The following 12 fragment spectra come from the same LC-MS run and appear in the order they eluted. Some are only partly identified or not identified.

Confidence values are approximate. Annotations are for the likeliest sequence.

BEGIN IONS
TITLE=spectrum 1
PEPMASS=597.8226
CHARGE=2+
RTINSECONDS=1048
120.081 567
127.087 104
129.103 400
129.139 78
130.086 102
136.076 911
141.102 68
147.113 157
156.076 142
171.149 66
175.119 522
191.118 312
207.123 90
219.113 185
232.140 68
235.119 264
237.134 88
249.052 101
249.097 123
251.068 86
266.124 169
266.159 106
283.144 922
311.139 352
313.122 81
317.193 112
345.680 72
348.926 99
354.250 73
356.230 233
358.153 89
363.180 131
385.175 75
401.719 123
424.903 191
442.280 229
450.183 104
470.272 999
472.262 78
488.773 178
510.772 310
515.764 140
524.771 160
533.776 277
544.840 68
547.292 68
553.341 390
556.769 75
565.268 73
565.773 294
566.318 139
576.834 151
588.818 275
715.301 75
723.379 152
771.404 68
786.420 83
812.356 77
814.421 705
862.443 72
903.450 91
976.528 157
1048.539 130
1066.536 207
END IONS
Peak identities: y1 (147.113); y7 (723.379); y9 (976.528); y9 2+ (488.773); b2 (219.113); b4 (472.262); b8 (814.421); b10 (1048.539); b10 2+ (524.771); y1-H2O (129.103); y1-NH3 (130.086); y2-H2O (266.159); b10-H2O 2+ (515.764); a2 (191.118); p-H2O 2+ (588.818); immonium F (120.081)
Sequence: FAPRPSTGPHK - low, 45%
Measured neutral mass: 1193.631 Da

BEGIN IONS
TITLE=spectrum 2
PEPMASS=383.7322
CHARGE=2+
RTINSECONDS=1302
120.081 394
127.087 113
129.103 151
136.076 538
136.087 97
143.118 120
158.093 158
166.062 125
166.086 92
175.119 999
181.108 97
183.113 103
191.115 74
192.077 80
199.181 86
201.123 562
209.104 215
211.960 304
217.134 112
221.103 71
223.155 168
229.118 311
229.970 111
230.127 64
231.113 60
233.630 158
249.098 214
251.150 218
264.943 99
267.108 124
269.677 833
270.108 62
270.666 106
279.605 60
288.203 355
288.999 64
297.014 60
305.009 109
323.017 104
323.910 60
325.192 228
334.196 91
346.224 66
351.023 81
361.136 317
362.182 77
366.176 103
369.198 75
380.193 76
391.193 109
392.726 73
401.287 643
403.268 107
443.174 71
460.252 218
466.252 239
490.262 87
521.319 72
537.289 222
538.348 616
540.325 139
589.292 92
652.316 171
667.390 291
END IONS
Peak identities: no ion series assigned
Sequence: unassigned
Measured neutral mass: 765.450 Da

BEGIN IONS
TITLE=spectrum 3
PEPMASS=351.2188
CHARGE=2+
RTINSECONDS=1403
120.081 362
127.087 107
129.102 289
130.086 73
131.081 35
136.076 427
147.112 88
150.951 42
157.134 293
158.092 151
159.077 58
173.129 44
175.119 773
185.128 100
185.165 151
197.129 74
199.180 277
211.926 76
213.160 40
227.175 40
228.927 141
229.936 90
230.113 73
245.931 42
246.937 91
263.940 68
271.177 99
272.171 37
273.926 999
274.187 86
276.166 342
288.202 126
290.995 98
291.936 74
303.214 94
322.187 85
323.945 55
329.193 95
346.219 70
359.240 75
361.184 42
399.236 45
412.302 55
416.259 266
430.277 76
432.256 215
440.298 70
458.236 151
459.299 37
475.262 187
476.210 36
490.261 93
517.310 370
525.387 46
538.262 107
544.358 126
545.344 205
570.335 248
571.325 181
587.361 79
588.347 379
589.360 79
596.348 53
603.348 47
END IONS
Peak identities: y1 (175.119); y2 (288.202); y3 (359.240); y4 (430.277); y5 (517.310); y6 (588.347); b2 (185.128); y1-NH3 (158.092); y2-NH3 (271.177); y6-H2O (570.335); y6-NH3 (571.325); a2 (157.134); int ASA (230.113)
Sequence: LASAAIR - fairly high, 95%
Molecular formula: C30H56N10O9; Matched intensity: 31%; Bonds covered: 6 of 6; Protein's organism: Salpingoeca rosetta; Measured neutral mass: 700.423 Da

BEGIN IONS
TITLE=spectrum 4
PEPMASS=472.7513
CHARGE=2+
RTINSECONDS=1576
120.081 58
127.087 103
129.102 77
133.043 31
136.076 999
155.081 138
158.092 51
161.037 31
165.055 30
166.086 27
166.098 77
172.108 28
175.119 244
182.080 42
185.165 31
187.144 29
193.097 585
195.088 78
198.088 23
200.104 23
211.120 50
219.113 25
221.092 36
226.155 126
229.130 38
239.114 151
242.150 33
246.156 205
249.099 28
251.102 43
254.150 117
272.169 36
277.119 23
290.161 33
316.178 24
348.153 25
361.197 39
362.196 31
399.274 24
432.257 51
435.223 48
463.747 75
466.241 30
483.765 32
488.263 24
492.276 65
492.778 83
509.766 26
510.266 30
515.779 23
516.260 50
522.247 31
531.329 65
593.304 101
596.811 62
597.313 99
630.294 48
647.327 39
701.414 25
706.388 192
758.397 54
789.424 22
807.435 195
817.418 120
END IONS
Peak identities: y1 (175.119); y2 (246.156); y5 (593.304); y6 (706.388); y7 (807.435); b2 (239.114); y1-NH3 (158.092); y2-NH3 (229.130); y7-H2O (789.424); a2 (211.120); p-H2O 2+ (463.747); int AFE (348.153); immonium F (120.081)
Sequence: HTIAFEAR - fairly high, 85%
Molecular formula: C42H65N13O12; Matched intensity: 26%; Bonds covered: 5 of 7; Protein's organism: Salpingoeca rosetta; Measured neutral mass: 943.488 Da

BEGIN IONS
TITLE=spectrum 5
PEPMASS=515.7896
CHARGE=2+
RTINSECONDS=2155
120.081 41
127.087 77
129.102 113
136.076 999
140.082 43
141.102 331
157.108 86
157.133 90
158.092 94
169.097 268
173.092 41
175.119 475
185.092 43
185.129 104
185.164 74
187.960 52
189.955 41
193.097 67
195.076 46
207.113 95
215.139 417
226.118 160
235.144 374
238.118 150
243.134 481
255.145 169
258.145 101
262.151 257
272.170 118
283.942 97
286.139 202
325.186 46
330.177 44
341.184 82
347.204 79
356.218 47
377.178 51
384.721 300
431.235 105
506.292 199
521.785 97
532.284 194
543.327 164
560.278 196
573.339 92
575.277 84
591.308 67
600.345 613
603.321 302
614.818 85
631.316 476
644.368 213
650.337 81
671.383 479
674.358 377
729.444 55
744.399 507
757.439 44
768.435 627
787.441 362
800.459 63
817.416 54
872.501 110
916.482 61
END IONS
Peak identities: y1 (175.119); y3 (347.204); y5 (543.327); y6 (600.345); y7 (671.383); y8 (768.435); y8 2+ (384.721); y1-H2O (157.108); y1-NH3 (158.092); y3-NH3 (330.177); a2 (235.144); int PAG (226.118); int AGPV (325.186); immonium Y (136.076)
Sequence: VYPAGPVTAR - fairly high, 90%
Molecular formula: C47H75N13O13; Matched intensity: 38%; Bonds covered: 6 of 9; Protein's organism: Salpingoeca rosetta; Measured neutral mass: 1029.565 Da
Likely co-fragmented peptide: LELAAGQATR (2+, m/z 515.29): b2 (243.134); b3 (356.218); y5 (532.284); y6 (603.321); y7 (674.358); y8 (787.441); y9 (916.482)

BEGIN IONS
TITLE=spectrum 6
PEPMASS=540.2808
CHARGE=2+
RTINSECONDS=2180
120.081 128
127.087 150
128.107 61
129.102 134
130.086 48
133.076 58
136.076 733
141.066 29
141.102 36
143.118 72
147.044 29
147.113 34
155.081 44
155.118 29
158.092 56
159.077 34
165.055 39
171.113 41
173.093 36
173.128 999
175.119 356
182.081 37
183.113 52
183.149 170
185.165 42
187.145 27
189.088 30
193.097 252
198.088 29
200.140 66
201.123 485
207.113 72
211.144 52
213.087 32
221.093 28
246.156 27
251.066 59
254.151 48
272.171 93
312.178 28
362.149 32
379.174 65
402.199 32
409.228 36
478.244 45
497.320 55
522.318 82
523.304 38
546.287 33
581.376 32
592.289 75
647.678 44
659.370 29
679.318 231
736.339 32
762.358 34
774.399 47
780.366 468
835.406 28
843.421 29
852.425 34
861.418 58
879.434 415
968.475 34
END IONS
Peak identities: y1 (175.119); y3 (379.174); y4 (478.244); y5 (592.289); y6 (679.318); y7 (780.366); y8 (879.434); b2 (201.123); y1-NH3 (158.092); y3-NH3 (362.149); y7-H2O (762.358); y8-H2O (861.418); b2-H2O (183.113); a2 (173.128); int TS (189.088); int VTSN (402.199)
Sequence: SIVTSNVTCR - fairly high, 90%
Protein's organism: Salpingoeca rosetta; Measured neutral mass: 1078.547 Da

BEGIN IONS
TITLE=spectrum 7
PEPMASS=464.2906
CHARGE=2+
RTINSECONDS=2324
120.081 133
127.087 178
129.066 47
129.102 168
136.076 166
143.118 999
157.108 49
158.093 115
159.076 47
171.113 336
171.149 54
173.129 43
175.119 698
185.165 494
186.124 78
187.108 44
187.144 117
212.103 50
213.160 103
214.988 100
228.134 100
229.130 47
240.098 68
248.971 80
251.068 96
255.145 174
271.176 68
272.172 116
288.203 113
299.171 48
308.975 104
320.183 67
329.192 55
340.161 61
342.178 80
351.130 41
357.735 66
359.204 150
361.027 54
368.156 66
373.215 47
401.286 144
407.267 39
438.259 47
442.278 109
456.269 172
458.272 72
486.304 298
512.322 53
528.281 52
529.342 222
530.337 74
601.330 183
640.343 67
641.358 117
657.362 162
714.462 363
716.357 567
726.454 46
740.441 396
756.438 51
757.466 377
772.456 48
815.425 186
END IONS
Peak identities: y1 (175.119); y2 (288.203); y3 (401.286); y6 (757.466); b1 (171.113); y1-H2O (157.108); y1-NH3 (158.093); y2-NH3 (271.176); y4-H2O (512.322); y6-NH3 (740.441); b4-H2O 2+ (255.145); a1 (143.118)
Sequence: (ac)-KAREIIR - medium, 75% / K(ac)AREIIR - very low, 15%
The peaks do not settle the modification site.
Protein's organism: Salpingoeca rosetta; Measured neutral mass: 926.567 Da

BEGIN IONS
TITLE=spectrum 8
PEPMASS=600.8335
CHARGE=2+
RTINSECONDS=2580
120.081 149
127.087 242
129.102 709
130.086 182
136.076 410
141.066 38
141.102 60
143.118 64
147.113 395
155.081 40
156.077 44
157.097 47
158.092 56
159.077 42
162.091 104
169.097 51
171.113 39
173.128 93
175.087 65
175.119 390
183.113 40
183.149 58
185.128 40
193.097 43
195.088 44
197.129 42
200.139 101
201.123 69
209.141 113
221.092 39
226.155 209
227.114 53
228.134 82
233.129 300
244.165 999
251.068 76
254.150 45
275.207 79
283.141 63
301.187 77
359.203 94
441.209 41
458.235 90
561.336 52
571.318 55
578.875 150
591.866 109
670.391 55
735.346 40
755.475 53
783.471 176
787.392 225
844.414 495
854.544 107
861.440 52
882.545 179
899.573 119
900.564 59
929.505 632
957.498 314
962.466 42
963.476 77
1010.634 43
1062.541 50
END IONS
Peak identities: y1 (147.113); y2 (244.165); b4 (458.235); b5 (571.318); b7 (787.392); b8 (844.414); b9 (957.498); y1-H2O (129.102); y1-NH3 (130.086); y2-H2O (226.155); b2-NH3 (227.114); b4-NH3 (441.209); a9 (929.505)
Sequence: SRVDITDGIPK - fairly high, 90%
Molecular formula: C51H89N15O18; Matched intensity: 48%; Bonds covered: 6 of 10; Protein's organism: Salpingoeca rosetta; Measured neutral mass: 1199.652 Da

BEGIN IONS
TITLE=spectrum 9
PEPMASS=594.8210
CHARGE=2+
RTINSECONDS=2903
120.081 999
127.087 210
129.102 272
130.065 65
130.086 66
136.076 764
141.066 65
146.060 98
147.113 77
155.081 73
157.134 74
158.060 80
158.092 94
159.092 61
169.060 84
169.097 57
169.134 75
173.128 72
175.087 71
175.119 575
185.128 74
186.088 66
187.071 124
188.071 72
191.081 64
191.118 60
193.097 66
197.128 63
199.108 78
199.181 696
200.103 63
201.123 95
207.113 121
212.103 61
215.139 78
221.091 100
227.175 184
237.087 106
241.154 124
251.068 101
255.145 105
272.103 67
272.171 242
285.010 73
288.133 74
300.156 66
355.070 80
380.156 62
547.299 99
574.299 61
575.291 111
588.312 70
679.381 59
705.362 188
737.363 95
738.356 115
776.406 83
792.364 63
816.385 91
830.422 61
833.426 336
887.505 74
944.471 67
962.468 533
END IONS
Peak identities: y1 (175.119); y2 (272.171); y4 (547.299); y6 (705.362); y7 (776.406); y8 (833.426); y9 (962.468); b2 (227.175); y1-NH3 (158.092); y2-NH3 (255.145); a2 (199.181); int EG-H2O (169.060); int GAG (186.088); int EG (187.071); int IEG (300.156); immonium F (120.081)
Sequence: LIEGAGTFQPR - fairly high, 95%
Molecular formula: C53H85N15O16; Matched intensity: 49%; Bonds covered: 7 of 10; Protein's organism: Salpingoeca rosetta; Measured neutral mass: 1187.627 Da

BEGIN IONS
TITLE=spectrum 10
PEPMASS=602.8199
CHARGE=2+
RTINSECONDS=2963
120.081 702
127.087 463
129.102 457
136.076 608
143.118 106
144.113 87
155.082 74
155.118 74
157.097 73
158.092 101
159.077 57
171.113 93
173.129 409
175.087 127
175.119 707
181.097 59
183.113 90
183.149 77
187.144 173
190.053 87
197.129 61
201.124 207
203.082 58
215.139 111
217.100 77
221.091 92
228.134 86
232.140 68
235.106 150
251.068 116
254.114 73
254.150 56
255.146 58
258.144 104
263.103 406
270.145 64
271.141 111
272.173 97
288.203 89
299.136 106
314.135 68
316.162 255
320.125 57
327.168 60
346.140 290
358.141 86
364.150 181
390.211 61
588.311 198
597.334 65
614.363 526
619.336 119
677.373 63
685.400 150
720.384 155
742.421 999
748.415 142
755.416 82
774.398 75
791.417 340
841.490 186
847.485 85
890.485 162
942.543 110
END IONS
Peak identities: y1 (175.119); y2 (288.203); y5 (614.363); y6 (685.400); y7 (742.421); y8 (841.490); y9 (942.543); b2 (263.103); b3 (364.150); y1-NH3 (158.092); y5-NH3 (597.334); b3-H2O (346.140); a2 (235.106); int VG-CO (129.102); int VG (157.097); int TV-CO (173.129); int TV-H2O (183.113); int TV (201.124); int VGA (228.134); int TVG (258.144); int APT (270.145); int PTQ (327.168); immonium F (120.081)
Sequence: FDTVGAPTQIR - high, 99%
Molecular formula: C53H85N15O17; Matched intensity: 55%; Bonds covered: 7 of 10; Protein's organism: Salpingoeca rosetta; Measured neutral mass: 1203.625 Da

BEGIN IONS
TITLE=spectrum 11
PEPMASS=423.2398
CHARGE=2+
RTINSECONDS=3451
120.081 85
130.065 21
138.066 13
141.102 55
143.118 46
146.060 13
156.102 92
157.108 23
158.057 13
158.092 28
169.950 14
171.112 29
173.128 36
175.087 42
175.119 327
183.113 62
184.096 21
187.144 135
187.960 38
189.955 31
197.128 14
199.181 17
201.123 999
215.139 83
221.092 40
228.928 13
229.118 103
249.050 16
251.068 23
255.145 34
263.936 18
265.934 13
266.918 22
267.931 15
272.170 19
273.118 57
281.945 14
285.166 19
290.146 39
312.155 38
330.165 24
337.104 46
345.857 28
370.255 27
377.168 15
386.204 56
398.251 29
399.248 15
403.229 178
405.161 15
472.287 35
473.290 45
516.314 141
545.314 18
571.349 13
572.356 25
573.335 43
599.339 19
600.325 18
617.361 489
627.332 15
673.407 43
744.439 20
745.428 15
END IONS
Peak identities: y1 (175.119); y2 (290.146); y3 (403.229); y4 (516.314); y5 (617.361); b2 (229.118); b3 (330.165); y1-H2O (157.108); y1-NH3 (158.092); y2-NH3 (273.118); y3-NH3 (386.204); b3-H2O (312.155); a2 (201.123); int IT-CO (187.144); int IT-H2O (197.128); int IT (215.139)
Sequence: DITLLDR - medium, 80%
Measured neutral mass: 844.465 Da

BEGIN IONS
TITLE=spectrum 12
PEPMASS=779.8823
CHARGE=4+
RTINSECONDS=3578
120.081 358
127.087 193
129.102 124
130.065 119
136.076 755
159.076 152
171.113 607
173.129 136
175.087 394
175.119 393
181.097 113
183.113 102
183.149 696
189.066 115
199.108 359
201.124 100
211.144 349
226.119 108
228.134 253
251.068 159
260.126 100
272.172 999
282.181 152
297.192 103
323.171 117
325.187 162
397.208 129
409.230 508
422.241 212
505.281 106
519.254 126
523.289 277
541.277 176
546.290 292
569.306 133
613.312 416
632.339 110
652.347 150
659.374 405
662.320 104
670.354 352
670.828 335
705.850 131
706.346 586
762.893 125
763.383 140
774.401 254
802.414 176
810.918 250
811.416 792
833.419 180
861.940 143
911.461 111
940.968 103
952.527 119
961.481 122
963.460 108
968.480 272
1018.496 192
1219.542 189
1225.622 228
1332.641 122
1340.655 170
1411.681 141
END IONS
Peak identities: no ion series assigned
Sequence: not identified
Measured neutral mass: 3115.500 Da

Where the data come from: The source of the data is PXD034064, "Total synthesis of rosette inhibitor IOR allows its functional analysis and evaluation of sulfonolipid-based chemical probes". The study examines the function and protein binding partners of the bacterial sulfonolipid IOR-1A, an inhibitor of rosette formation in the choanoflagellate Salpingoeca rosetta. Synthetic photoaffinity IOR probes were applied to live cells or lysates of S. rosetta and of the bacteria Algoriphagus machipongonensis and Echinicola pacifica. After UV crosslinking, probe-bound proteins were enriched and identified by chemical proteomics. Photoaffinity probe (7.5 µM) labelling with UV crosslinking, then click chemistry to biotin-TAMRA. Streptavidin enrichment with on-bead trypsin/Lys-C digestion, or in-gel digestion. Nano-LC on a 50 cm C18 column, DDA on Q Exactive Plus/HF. Proteolysis was carried out with trypsin.